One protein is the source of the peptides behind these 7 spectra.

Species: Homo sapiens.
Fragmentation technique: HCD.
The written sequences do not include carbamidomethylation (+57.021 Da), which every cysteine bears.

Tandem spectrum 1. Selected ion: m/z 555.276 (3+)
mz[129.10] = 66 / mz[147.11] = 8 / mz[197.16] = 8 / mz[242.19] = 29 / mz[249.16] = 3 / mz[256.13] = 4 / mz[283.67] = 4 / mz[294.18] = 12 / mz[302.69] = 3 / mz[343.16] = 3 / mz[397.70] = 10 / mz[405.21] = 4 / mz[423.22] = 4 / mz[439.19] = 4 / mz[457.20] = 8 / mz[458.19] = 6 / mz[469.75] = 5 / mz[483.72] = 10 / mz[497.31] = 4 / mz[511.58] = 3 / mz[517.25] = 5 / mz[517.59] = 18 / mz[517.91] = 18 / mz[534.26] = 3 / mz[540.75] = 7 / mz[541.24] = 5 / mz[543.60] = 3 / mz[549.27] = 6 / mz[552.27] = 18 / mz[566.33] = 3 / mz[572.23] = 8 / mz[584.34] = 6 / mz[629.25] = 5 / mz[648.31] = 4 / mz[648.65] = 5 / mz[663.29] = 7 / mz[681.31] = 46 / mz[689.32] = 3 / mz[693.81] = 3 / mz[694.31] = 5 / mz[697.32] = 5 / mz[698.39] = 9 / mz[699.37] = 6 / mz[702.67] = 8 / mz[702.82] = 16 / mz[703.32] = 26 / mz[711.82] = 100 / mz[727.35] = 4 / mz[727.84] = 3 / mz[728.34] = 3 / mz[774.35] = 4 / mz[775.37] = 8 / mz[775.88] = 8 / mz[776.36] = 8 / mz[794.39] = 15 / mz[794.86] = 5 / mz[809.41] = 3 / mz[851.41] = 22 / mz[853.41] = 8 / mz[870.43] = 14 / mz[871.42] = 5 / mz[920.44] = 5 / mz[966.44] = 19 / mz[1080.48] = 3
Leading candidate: KIPGTSNN[Deamidated]GLEEEFK (prob. 98%)
Annotated peaks: {"y1-H2O": 129.10, "y1": 147.11, "b2": 242.19, "b5²⁺": 249.16, "PGT internal": 256.13, "b6-H2O²⁺": 283.67, "y2": 294.18, "PGTS internal": 343.16, "y6²⁺": 397.70, "y3-H2O": 405.21, "y3": 423.22, "PGTSN internal": 457.20, "y8²⁺": 483.72, "b5": 497.31, "y4-H2O": 534.26, "y9²⁺": 540.75, "p-H2O³⁺": 549.27, "y4": 552.27, "b6-H2O": 566.33, "PGTSNN[Deamidated] internal": 572.23, "b6": 584.34, "y12²⁺": 663.29, "y5": 681.31, "b7": 698.39, "y13-H2O²⁺": 702.82, "y13-H2O²⁺ iso1": 703.32, "y13²⁺": 711.82, "y6": 794.39, "y7": 851.41, "b9-NH3": 853.41, "b9": 870.43, "y8": 966.44, "y9": 1080.48}

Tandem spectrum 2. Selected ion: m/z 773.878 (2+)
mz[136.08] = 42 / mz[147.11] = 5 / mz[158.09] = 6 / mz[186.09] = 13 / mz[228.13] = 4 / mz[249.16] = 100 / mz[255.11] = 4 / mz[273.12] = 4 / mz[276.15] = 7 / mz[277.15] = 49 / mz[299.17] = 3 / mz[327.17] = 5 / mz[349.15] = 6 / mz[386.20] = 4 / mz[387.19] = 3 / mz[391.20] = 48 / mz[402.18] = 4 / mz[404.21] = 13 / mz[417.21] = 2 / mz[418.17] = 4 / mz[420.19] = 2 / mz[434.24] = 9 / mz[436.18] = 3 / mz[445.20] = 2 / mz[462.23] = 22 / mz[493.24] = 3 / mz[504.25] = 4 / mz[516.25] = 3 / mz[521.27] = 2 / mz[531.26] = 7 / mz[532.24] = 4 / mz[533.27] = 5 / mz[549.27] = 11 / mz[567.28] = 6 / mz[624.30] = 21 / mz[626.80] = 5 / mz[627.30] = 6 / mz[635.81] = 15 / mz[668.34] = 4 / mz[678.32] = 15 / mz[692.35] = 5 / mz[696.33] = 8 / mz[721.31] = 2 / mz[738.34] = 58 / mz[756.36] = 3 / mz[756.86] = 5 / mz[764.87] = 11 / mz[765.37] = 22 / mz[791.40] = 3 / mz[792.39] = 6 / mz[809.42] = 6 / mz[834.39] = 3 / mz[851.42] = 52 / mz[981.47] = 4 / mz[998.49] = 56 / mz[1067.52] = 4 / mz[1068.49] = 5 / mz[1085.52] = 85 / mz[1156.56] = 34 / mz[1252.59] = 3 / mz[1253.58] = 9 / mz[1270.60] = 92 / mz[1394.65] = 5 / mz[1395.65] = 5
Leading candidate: YINASFINGYQEK (prob. 99%)
Annotated peaks: {"Y immonium": 136.08, "y1": 147.11, "NA-CO internal": 158.09, "NA internal": 186.09, "IN internal": 228.13, "a2": 249.16, "NAS-H2O internal": 255.11, "NAS internal": 273.12, "y2": 276.15, "b2": 277.15, "INA internal": 299.17, "GYQ internal": 349.15, "y3-H2O": 386.20, "y3-NH3": 387.19, "b3": 391.20, "y3": 404.21, "y7-H2O²⁺": 417.21, "NASF internal": 420.19, "a4": 434.24, "b4-NH3": 445.20, "b4": 462.23, "b5-H2O": 531.26, "b5-NH3": 532.24, "b5": 549.27, "y4": 567.28, "y5": 624.30, "y11-H2O²⁺": 626.80, "y11-NH3²⁺": 627.30, "y11²⁺": 635.81, "a6": 668.34, "b6-H2O": 678.32, "y12²⁺": 692.35, "b6": 696.33, "y6-NH3": 721.31, "y6": 738.34, "p-H2O²⁺": 764.87, "p-NH3²⁺": 765.37, "b7-H2O": 791.40, "b7-NH3": 792.39, "b7": 809.42, "y7": 851.42, "y8-NH3": 981.47, "y8": 998.49, "y9-H2O": 1067.52, "y9-NH3": 1068.49, "y9": 1085.52, "y10": 1156.56, "y11-H2O": 1252.59, "y11": 1270.60}

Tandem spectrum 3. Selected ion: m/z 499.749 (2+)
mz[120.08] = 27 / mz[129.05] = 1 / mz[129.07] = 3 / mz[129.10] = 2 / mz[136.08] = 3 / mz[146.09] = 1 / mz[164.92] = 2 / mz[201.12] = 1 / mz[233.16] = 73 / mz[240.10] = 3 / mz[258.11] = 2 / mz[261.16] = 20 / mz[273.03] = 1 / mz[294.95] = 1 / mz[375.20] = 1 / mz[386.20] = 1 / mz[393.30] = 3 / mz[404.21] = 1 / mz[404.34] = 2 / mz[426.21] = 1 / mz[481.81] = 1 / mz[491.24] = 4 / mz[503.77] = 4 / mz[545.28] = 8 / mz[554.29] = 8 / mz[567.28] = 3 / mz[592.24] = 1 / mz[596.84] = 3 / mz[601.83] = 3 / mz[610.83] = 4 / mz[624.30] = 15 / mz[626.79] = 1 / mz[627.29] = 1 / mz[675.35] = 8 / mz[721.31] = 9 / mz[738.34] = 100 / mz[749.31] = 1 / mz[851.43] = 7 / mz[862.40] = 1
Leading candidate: FINGYQEK (prob. 99%)
Annotated peaks: {"F immonium": 120.08, "y1-H2O": 129.10, "Y immonium": 136.08, "a2": 233.16, "QE-H2O internal": 240.10, "QE internal": 258.11, "b2": 261.16, "b3": 375.20, "y3-H2O": 386.20, "y3": 404.21, "y7²⁺": 426.21, "p-NH3²⁺": 491.24, "y4": 567.28, "y5": 624.30, "y6-NH3": 721.31, "y6": 738.34, "y7": 851.43}

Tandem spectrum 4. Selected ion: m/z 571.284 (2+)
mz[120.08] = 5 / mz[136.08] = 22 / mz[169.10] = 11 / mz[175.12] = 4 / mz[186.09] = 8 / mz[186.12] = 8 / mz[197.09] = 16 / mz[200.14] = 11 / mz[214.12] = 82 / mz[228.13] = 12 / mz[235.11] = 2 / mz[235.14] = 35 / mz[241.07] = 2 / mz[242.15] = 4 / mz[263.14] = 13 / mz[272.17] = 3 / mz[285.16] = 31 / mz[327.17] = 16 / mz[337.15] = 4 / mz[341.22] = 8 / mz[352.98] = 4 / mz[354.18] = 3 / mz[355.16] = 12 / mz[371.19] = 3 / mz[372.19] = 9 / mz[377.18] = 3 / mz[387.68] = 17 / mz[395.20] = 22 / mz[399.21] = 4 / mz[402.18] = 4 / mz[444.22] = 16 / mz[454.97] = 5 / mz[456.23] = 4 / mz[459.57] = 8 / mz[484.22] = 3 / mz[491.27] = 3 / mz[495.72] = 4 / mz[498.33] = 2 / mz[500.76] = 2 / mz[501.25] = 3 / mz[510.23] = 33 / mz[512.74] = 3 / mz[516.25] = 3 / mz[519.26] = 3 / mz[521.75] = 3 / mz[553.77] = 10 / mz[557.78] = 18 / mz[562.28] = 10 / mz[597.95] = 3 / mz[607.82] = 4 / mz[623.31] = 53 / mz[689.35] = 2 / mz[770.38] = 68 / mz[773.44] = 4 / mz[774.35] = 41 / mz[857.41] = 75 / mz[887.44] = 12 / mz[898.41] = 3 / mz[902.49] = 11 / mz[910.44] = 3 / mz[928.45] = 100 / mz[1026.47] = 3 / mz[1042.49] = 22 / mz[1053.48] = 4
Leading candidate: VNASFIDGYR (prob. 99%)
Annotated peaks: {"F immonium": 120.08, "Y immonium": 136.08, "y1": 175.12, "NA internal": 186.09, "a2": 186.12, "b2-NH3": 197.09, "b2": 214.12, "SF internal": 235.11, "b3": 285.16, "b4-H2O": 354.18, "b4-NH3": 355.16, "b4": 372.19, "y6-NH3²⁺": 377.18, "y3": 395.20, "b5-H2O": 501.25, "y4": 510.23, "y9-H2O²⁺": 512.74, "b5": 519.26, "y9²⁺": 521.75, "p-H2O²⁺": 562.28, "y5": 623.31, "y6": 770.38, "y7": 857.41, "y8-H2O": 910.44, "y8": 928.45, "y9": 1042.49}

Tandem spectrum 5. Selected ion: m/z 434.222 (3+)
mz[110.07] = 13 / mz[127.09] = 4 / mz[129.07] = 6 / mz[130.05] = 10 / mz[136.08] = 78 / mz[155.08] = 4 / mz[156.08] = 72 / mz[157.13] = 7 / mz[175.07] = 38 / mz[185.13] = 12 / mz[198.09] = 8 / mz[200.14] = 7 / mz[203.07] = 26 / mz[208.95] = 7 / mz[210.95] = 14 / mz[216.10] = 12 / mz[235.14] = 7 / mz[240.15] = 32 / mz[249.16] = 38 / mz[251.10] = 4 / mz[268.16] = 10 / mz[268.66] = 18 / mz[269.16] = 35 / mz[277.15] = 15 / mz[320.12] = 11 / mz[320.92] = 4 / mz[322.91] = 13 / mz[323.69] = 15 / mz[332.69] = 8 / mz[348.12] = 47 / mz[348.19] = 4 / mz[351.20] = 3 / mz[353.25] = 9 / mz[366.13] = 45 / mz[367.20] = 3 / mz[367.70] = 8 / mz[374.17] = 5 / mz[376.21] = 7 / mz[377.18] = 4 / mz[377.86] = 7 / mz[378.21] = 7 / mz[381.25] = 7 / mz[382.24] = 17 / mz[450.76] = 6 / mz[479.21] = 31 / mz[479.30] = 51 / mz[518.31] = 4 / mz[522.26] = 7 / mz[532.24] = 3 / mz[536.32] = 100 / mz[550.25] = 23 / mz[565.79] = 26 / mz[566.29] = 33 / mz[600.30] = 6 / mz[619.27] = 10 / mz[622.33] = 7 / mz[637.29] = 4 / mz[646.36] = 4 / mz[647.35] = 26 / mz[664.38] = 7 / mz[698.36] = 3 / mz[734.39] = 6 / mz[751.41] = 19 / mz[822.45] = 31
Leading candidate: DSYIASQGPLLH (prob. 99%)
Annotated peaks: {"H immonium": 110.07, "GP-CO internal": 127.09, "Y immonium": 136.08, "GP internal": 155.08, "y1": 156.08, "IA-CO internal": 157.13, "a2": 175.07, "IA internal": 185.13, "SQ-H2O internal": 198.09, "b2": 203.07, "SQ internal": 216.10, "y4²⁺": 240.15, "YI-CO internal": 249.16, "SY internal": 251.10, "GPL internal": 268.16, "y5²⁺": 268.66, "y2": 269.16, "YI internal": 277.15, "y6²⁺": 332.69, "b3-H2O": 348.12, "YIA internal": 348.19, "b3": 366.13, "y7-H2O²⁺": 367.20, "y7-NH3²⁺": 367.70, "y7²⁺": 376.21, "GPLL internal": 381.25, "y3": 382.24, "b4": 479.21, "y4": 479.30, "a5": 522.26, "b5-H2O": 532.24, "y5": 536.32, "b5": 550.25, "b6-H2O": 619.27, "b6": 637.29, "y6-NH3": 647.35, "y6": 664.38, "y7-NH3": 734.39, "y7": 751.41, "y8": 822.45}

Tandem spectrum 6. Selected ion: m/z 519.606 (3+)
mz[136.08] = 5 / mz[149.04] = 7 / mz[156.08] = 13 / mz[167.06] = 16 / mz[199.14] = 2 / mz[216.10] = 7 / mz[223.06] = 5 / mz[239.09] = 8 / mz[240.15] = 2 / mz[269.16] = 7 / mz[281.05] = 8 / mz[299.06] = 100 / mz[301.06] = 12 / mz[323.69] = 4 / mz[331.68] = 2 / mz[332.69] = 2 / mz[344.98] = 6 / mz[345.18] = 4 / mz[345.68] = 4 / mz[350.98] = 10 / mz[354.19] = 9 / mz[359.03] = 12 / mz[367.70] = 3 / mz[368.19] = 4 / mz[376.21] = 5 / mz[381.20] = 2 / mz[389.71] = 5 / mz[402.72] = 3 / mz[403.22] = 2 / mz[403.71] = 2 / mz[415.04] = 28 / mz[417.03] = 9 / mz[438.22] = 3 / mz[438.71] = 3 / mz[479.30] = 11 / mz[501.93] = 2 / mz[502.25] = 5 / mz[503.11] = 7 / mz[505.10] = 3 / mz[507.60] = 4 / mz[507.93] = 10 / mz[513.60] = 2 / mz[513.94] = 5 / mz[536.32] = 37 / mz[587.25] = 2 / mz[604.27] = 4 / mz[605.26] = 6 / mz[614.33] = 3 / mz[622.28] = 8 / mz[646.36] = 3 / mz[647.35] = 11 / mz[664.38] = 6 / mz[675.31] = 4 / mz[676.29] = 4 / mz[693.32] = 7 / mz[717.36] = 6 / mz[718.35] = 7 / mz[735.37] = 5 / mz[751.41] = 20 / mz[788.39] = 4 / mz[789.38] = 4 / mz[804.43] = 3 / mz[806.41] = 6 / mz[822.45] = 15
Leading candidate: QKDSYIASQGPLLH (prob. 99%)
Annotated peaks: {"Y immonium": 136.08, "y1": 156.08, "SQ internal": 216.10, "y4²⁺": 240.15, "y2": 269.16, "y6²⁺": 332.69, "y7-NH3²⁺": 367.70, "b6²⁺": 368.19, "y7²⁺": 376.21, "y8-H2O²⁺": 402.72, "y8-NH3²⁺": 403.22, "b7²⁺": 403.71, "b8-H2O²⁺": 438.22, "b8-NH3²⁺": 438.71, "y4": 479.30, "b9-H2O²⁺": 502.25, "p-H2O³⁺": 513.60, "y5": 536.32, "b5-H2O": 604.27, "b5-NH3": 605.26, "b5": 622.28, "y6-NH3": 647.35, "y6": 664.38, "b6-H2O": 717.36, "b6-NH3": 718.35, "b6": 735.37, "y7": 751.41, "b7-H2O": 788.39, "b7-NH3": 789.38, "y8-H2O": 804.43, "b7": 806.41, "y8": 822.45}

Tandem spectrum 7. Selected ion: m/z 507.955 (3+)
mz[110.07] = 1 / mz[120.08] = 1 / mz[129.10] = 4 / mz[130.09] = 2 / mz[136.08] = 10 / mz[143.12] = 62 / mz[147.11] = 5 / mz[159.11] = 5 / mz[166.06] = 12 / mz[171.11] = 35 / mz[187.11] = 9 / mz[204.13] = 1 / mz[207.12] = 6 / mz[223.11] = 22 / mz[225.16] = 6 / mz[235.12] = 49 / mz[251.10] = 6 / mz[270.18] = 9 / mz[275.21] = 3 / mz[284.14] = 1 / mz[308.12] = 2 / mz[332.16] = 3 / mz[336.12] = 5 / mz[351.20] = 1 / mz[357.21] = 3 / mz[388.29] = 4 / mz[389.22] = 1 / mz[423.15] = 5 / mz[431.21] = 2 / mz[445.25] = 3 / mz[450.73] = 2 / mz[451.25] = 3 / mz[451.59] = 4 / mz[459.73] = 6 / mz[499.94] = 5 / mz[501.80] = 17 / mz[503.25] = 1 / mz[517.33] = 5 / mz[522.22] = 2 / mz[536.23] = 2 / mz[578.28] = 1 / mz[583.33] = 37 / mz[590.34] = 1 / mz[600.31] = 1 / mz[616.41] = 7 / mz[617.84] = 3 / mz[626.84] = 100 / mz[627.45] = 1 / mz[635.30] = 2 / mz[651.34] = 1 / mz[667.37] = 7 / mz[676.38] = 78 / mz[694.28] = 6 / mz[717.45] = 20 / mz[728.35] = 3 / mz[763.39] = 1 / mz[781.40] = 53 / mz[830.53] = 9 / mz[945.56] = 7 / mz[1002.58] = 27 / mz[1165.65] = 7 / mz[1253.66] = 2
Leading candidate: GLVSYGDITVELKK (prob. 99%)
Annotated peaks: {"y1-H2O": 129.10, "y1-NH3": 130.09, "Y immonium": 136.08, "a2": 143.12, "y1": 147.11, "VS-CO internal": 159.11, "b2": 171.11, "VS internal": 187.11, "SY-CO internal": 223.11, "SY internal": 251.10, "b3": 270.18, "y2": 275.21, "SYG internal": 308.12, "YGD internal": 336.12, "b4": 357.21, "y3": 388.29, "SYGD internal": 423.15, "y12³⁺": 451.25, "y12³⁺ iso1": 451.59, "y9²⁺": 501.80, "y4": 517.33, "y10²⁺": 583.33, "y5": 616.41, "y11-H2O²⁺": 617.84, "y11²⁺": 626.84, "y12-H2O²⁺": 667.37, "y12²⁺": 676.38, "y6": 717.45, "y7": 830.53, "y8": 945.56, "y9": 1002.58, "y10": 1165.65}

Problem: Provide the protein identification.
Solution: Receptor-type tyrosine-protein phosphatase alpha (PTPRA, P18433).

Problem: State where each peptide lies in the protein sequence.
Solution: YINASFINGYQEK (295-307), FINGYQEK (300-307), KIPGTSNNGLEEEFK (524-538), VNASFIDGYR (589-598), QKDSYIASQGPLLH (599-612), DSYIASQGPLLH (601-612), GLVSYGDITVELKK (651-664).

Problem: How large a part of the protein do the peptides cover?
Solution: Coverage by residue: 66 of 802 (8%).